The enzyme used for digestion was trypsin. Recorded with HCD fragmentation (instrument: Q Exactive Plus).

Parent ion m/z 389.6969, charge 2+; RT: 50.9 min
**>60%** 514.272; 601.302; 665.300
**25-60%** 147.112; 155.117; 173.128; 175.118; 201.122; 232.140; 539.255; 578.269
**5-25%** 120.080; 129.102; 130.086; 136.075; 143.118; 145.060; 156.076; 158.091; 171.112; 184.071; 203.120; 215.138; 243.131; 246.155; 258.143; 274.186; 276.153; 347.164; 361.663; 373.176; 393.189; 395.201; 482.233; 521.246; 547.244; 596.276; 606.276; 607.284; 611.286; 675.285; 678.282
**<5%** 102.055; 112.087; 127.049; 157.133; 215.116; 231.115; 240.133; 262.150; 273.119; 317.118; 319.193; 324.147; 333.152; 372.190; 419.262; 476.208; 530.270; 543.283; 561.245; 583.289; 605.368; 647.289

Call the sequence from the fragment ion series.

The precursor, m/z 389.6969 with charge state 2+, has neutral mass 777.379 Da.

For the y series, read from the C-terminus and start from water plus a proton (19.018):
y1 175.118: +156.100 = R
y2 246.155: +71.037 = A
y3 393.189: +147.034 = M(+15.99)
y4 521.246: +128.057 = Q
y5 578.269: +57.023 = G
y6 665.300: +87.031 = S
The last y ion falls 113.09 short of MH+, which corresponds to L/I

b series, N-terminal end first, starting from the mass of a proton (1.007):
b2 201.122: +200.115 = a mass that would fit L/I + S, or T + V
b3 258.143: +57.021 = G

It matches LSGQM(ox)AR, which is 777.380 Da by calculation. The masses do not tell L from I, so that choice is not read from the ladders.

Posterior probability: 99%
Assignments:
- 601.302: y6-CH4SO+
- 665.300: y6+
- 514.272: y5-CH4SO+
- 578.269: y5+
- 175.118: y1+
- 173.128: a2+
- 201.122: b2+
- 393.189: y3+
- 258.143: b3+
- 158.091: y1-NH3+
- 246.155: y2+
- 521.246: y4+
- 333.152: y6++
- 647.289: y6-H2O+
- 112.087: imm(R-NH3)
- 561.245: y5-NH3+
- 324.147: y6-H2O++
- 273.119: internal SGQ
- 240.133: b3-H2O+